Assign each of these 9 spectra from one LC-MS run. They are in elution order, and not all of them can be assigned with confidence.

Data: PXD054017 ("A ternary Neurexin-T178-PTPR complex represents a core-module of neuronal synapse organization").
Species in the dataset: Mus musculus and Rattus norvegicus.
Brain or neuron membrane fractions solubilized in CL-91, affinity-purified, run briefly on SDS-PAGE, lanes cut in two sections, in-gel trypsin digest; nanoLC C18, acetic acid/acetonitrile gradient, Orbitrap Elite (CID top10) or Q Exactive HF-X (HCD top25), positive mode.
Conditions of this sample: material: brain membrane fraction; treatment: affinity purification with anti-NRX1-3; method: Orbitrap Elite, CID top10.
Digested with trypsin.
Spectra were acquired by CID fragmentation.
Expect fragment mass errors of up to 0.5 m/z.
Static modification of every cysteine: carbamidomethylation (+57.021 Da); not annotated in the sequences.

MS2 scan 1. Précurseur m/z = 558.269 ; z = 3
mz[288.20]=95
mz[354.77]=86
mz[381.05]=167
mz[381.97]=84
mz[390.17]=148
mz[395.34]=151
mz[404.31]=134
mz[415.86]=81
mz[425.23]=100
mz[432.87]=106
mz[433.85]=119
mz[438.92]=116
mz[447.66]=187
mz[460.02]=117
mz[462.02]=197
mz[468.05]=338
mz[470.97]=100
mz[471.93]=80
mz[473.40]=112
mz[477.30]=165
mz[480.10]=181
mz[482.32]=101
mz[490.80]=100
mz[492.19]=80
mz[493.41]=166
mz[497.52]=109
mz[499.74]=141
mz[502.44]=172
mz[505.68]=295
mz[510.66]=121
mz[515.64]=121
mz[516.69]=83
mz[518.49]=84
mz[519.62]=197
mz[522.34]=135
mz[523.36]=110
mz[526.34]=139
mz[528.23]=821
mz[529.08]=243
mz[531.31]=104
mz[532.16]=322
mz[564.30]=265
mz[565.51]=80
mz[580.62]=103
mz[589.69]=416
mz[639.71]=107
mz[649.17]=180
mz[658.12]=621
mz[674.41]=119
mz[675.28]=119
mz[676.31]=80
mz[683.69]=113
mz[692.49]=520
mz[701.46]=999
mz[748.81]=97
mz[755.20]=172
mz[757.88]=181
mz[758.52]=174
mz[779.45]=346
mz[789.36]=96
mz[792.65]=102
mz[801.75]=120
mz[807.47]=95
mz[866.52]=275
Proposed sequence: ASLSHSSHSSQSS[Formyl]SKK - very low; else ASLSHSSHSSQSSSK[Formyl]K - very low; else ASLSHSSHSSQSSS[Formyl]KK - very low; else ASLSHSSHSSQS[Formyl]SSKK - very low
These differ only in where the modification sits.
Explained peaks for the first candidate:
477.30 → y4
564.30 → y5
692.49 → y6
779.45 → y7
866.52 → y8
433.85 → y8^2
502.44 → y9^2
589.69 → y11^2
658.12 → y12^2
701.46 → y13^2
468.05 → y13^3
757.88 → y14^2
807.47 → b8
404.31 → b8^2
674.41 → y6-H2O

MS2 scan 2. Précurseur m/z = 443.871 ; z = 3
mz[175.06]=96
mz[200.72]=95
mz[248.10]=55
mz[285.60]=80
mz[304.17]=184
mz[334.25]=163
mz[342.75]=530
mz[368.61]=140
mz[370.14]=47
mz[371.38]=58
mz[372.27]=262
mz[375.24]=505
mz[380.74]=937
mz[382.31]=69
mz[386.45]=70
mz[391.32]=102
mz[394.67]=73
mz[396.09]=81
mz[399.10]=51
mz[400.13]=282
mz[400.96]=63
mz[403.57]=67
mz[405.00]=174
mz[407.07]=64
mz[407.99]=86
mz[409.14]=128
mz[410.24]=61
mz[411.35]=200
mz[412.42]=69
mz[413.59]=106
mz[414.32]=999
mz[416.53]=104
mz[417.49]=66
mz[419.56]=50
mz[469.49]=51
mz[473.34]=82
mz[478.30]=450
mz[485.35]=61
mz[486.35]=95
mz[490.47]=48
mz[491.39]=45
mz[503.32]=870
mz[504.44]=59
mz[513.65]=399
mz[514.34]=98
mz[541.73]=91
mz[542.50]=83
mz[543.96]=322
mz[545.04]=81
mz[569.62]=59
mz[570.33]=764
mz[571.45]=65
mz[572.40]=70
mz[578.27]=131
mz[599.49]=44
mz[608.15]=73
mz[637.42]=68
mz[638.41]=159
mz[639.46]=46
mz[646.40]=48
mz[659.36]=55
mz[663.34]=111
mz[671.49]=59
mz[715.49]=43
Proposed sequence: RPS[Formyl]SGGPCQAER - very low; else RPSS[Formyl]GGPCQAER - very low; else [Formyl]-RPSSGGPCQAER - very low
These differ only in where the modification sits.
Explained peaks for the first candidate:
175.06 → y1
304.17 → y2
375.24 → y3
503.32 → y4
663.34 → y5
380.74 → y6^2
409.14 → y7^2
570.33 → b6
285.60 → b6^2
334.25 → b7^2
414.32 → b8^2
478.30 → b9^2
513.65 → b10^2
578.27 → b11^2 or y11-H2O^2
504.44 → y4 iso1
571.45 → b6 iso1

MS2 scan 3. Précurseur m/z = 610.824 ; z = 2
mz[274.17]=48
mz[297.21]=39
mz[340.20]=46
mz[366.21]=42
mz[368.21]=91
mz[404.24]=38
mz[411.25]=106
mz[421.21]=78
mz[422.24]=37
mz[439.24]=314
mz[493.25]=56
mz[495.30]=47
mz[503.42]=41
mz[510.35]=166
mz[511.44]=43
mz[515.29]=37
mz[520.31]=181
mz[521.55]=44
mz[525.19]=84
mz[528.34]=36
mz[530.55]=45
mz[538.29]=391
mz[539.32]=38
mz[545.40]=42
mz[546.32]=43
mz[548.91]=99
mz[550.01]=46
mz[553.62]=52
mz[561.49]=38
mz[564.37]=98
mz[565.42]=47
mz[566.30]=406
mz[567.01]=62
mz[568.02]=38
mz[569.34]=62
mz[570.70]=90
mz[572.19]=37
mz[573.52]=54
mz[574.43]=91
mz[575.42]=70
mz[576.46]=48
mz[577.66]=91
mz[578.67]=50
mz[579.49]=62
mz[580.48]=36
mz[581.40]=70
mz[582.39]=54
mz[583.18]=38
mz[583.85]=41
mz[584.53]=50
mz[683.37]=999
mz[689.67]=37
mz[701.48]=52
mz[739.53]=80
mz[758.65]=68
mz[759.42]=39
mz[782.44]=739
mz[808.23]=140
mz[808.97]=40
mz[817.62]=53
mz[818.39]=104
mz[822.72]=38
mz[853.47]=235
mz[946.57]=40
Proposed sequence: GGGPVAVAPS[Formyl]QPR - moderate
Explained peaks:
515.29 → y4
683.37 → y6
782.44 → y7
853.47 → y8
525.19 → y10^2
368.21 → b5
439.24 → b6
538.29 → b7
421.21 → b6-H2O
520.31 → b7-H2O
340.20 → a5
411.25 → a6
510.35 → a7
581.40 → a8
539.32 → b7 iso1

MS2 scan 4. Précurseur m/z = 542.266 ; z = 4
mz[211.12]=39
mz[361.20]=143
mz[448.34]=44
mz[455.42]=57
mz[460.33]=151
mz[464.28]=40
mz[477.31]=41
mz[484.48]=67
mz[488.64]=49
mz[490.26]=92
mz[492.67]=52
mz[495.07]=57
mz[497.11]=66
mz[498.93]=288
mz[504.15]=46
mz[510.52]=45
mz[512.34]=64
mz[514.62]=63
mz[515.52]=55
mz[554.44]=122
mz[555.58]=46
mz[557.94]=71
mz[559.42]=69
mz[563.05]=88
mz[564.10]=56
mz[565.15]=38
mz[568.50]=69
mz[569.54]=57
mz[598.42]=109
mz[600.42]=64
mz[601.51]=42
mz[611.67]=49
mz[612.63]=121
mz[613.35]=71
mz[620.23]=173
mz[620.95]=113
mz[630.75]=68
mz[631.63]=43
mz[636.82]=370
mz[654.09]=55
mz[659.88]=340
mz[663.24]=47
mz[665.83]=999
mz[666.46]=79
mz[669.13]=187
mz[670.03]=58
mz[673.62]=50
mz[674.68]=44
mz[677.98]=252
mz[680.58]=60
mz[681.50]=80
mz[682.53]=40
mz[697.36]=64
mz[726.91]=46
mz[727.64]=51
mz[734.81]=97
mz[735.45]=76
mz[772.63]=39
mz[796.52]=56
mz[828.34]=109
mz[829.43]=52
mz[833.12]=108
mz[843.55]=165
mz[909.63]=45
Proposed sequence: GNSDKPVNDN[Deamidated]QWHNVVVSR - low; else GNSDKPVNDNQWHN[Deamidated]VVVSR - very low; else GNSDKPVNDNQ[Deamidated]WHNVVVSR - very low
These differ only in where the modification sits.
Explained peaks for the first candidate:
361.20 → y3
460.33 → y4
559.42 → y5
563.05 → y9^2
620.23 → y10^2
677.98 → y11^2
734.81 → y12^2
833.12 → y14^2
598.42 → y15^3
636.82 → y16^3
665.83 → y17^3
464.28 → b9^2
659.88 → y17-H2O^3
681.50 → b7-NH3
498.93 → y8^2 or b13^3
682.53 → b7-NH3 iso1

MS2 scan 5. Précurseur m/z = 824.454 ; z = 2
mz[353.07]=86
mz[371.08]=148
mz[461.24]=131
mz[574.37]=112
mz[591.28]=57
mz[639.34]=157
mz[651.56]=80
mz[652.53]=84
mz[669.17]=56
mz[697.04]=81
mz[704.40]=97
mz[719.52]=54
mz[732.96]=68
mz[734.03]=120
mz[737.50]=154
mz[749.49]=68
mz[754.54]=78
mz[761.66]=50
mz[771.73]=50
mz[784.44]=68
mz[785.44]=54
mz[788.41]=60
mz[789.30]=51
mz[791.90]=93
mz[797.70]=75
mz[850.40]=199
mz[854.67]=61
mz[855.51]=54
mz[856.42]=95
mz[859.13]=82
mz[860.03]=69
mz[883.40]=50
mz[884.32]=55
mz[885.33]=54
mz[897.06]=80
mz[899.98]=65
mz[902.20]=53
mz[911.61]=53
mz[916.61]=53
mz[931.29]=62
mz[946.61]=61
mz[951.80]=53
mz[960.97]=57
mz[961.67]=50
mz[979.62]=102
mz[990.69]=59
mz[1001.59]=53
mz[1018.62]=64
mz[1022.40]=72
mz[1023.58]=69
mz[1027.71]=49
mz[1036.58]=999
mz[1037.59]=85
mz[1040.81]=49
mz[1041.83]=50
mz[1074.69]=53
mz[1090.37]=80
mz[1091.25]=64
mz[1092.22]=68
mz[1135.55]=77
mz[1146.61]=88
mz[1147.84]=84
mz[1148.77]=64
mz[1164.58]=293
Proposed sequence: [Formyl]-NLDLKGELYIGGLSK - high
Cleavages seen: 9 of 14
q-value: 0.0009
Order not fixed by the main ion series: N1-L2, G11-K15
Explained peaks:
461.24 → y5
574.37 → y6
737.50 → y7
850.40 → y8
979.62 → y9
1036.58 → y10
1164.58 → y11
639.34 → y12^2
697.04 → y13^2
371.08 → b3
911.61 → b8
1074.69 → b9
719.52 → y7-H2O
961.67 → y9-H2O
1018.62 → y10-H2O
1146.61 → y11-H2O
353.07 → b3-H2O
1037.59 → y10 iso1

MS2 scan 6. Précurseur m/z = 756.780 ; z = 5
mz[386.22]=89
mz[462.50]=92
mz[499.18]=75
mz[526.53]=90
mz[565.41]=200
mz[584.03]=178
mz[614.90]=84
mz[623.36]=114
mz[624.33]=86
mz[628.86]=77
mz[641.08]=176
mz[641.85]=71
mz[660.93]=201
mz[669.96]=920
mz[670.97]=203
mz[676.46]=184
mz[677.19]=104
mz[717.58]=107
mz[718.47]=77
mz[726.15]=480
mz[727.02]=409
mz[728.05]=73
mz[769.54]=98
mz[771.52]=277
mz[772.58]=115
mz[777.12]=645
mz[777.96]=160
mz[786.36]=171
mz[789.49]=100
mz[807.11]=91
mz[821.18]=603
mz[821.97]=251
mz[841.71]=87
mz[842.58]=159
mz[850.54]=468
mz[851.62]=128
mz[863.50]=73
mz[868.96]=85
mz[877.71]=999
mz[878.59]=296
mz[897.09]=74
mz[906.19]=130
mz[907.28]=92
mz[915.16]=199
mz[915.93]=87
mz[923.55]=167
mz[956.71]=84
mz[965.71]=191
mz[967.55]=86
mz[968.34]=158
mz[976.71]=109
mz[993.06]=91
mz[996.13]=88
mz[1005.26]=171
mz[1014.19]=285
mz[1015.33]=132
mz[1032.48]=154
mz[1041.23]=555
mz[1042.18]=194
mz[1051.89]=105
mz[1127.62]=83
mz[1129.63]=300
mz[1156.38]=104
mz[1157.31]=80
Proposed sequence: [Formyl]-EVELKPYIAAHFDVLPTEFTLGDDKHYGGFTNK - high
Cleavages seen: 12 of 32
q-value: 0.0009
Order not fixed by the main ion series: E1-E3, K5-V14, F19-L21, G22-D23, D24-K25, G28-K33
Explained peaks:
623.36 → y6
786.36 → y7
923.55 → y8
584.03 → y10^2
669.96 → y12^2
850.54 → y15^2
915.16 → y16^2
965.71 → y17^2
1014.19 → y18^2
386.22 → b3
499.18 → b4
821.18 → b14^2
877.71 → b15^2
976.71 → b17^2
1041.23 → b18^2
777.12 → y14^2 or b20^3

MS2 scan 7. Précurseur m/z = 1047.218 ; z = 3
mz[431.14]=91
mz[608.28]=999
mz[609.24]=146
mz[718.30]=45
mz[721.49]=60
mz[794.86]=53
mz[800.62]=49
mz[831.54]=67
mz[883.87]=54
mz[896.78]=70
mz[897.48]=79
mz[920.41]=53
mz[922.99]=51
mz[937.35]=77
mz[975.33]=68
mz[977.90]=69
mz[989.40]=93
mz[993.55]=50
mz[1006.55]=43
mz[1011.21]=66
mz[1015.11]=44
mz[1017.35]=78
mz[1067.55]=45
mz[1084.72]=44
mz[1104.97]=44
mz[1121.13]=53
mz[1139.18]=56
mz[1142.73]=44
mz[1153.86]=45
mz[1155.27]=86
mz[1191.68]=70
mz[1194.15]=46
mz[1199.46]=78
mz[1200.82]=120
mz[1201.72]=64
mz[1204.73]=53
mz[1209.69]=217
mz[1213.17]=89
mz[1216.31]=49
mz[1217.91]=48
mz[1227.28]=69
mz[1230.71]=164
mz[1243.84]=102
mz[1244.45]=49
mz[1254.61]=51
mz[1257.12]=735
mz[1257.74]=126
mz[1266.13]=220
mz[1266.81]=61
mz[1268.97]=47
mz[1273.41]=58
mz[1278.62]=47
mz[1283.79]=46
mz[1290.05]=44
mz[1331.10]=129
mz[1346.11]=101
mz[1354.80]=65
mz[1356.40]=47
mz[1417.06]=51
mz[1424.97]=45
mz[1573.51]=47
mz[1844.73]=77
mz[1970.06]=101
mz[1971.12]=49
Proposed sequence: SPFVPPPPTFYPFLTGVGATQDTLPPPAAR isolated at M+1 - high
Cleavages seen: 8 of 29
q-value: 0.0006
Order not fixed by the main ion series: S1-V4, P7-F10, P12-V17, G18-Q21, D22-T23, P25-R30
Explained peaks:
608.28 → y6
721.49 → y7
937.35 → y9
1257.74 → y24^2
431.14 → b4
1067.55 → b10
1230.71 → b11
1844.73 → b17
922.99 → b17^2
1266.13 → b24^2
897.48 → y18-H2O^2
977.90 → b19-H2O^2
1257.12 → b24-H2O^2
1200.82 → b23-H2O^2 or y23-NH3^2
1346.11 → y26-NH3^2 or y26-H2O^2
609.24 → y6 iso1

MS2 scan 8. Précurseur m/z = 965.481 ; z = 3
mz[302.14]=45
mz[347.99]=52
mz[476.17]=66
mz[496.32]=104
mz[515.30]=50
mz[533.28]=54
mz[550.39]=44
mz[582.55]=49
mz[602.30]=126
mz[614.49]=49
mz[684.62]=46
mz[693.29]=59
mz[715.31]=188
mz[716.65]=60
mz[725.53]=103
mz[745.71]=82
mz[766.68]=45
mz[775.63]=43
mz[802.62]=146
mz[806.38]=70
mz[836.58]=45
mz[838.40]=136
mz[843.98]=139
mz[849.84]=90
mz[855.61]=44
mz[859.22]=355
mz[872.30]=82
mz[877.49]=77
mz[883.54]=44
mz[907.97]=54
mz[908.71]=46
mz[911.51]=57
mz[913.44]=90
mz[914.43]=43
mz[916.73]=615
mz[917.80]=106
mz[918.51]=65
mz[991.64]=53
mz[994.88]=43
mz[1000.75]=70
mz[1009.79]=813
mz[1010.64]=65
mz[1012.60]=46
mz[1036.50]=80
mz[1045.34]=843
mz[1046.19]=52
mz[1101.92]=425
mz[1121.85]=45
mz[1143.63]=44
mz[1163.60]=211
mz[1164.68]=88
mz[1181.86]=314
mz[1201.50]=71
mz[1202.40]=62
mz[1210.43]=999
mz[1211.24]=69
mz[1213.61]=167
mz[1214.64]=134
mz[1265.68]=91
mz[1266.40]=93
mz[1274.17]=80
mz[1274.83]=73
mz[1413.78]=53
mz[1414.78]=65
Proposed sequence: [Formyl]-DGFQGCLASVDLNGRLPDLINDALHR - high
Cleavages seen: 14 of 25
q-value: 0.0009
Order not fixed by the main ion series: D1-F3, S9-V10, G14-L16, P17-L19, N21-D22, A23-R26
Explained peaks:
496.32 → y4
725.53 → y6
838.40 → y7
1163.60 → y10
582.55 → y10^2
745.71 → y13^2
802.62 → y14^2
859.22 → y15^2
916.73 → y16^2
1009.79 → y18^2
1045.34 → y19^2
1101.92 → y20^2
1181.86 → y21^2
1210.43 → y22^2
1274.17 → y23^2
347.99 → b3
476.17 → b4
533.28 → b5
693.29 → b6
806.38 → b7
877.49 → b8
1414.78 → y12-H2O
843.98 → y23-H2O^3
515.30 → b5-H2O
849.84 → y23^3 or y15-H2O^2
1036.50 → y19-H2O^2 or y19-NH3^2
1164.68 → y10 iso1

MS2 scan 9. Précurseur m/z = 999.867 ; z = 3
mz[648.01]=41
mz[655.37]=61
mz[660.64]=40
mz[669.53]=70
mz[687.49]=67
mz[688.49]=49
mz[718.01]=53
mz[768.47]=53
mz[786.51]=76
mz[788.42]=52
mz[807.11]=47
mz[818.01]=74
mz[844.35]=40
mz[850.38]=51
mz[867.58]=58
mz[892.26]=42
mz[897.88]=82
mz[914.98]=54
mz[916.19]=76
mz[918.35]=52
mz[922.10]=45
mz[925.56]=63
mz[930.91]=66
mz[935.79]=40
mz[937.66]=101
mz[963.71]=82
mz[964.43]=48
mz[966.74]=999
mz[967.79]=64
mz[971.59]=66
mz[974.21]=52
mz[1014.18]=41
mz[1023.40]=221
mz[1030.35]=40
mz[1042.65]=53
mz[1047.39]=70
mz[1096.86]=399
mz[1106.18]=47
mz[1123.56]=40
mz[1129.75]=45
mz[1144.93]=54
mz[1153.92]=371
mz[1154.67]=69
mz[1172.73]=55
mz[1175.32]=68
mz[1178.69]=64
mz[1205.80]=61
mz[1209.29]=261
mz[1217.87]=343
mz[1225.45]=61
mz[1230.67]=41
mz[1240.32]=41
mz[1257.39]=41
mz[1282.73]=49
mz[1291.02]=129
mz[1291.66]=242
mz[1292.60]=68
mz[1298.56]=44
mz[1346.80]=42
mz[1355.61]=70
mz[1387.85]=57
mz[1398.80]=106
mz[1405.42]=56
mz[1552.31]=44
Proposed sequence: TSVQFQN[Deamidated]FLPTVVHPGDLQTQLAVQTK - low; else TSVQFQNFLPTVVHPGDLQTQLAVQTK isolated at M+1 - low; else TSVQFQ[Deamidated]NFLPTVVHPGDLQTQLAVQTK - very low
Explained peaks for the first candidate:
1129.75 → y10
1398.80 → y13
768.47 → y14^2
818.01 → y15^2
867.58 → y16^2
966.74 → y18^2
1023.40 → y19^2
1096.86 → y20^2
1153.92 → y21^2
1291.66 → y23^2
1405.42 → y25^2
937.66 → y25^3
1106.18 → b20^2
1209.29 → y22-H2O^2
788.42 → b7-H2O
1217.87 → b22-H2O^2 or y22^2